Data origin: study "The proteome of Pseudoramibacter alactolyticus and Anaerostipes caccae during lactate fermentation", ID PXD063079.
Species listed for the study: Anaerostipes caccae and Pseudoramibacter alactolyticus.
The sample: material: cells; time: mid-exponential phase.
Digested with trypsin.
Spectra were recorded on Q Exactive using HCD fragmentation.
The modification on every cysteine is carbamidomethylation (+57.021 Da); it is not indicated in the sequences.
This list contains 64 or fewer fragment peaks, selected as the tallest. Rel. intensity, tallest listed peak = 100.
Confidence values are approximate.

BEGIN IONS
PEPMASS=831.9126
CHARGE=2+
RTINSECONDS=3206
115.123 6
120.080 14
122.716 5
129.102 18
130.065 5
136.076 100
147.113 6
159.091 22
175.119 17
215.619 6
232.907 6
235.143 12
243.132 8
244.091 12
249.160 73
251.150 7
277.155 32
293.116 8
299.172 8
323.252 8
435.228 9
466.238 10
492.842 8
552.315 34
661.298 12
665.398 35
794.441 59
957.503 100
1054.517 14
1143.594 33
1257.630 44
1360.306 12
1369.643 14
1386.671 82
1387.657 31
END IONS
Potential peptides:
1. YLENWYELTIYR, probability 99%
Chemical formula: C80H111N17O22
Theoretical neutral mass: 1661.8090 Da
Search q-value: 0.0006
Species: Pseudoramibacter alactolyticus
Precursor neutral mass: 1661.811 Da
Peak annotations:
175.119: y1+
552.315: y4+
665.398: y5+
794.441: y6+
957.503: y7+
1143.594: y8+
1257.630: y9+
1386.671: y10+
277.155: b2+
1369.643: y10-NH3+
249.160: a2+
243.132: internal LE
244.091: internal EN
293.116: internal YE
136.076: Y immonium
159.091: W immonium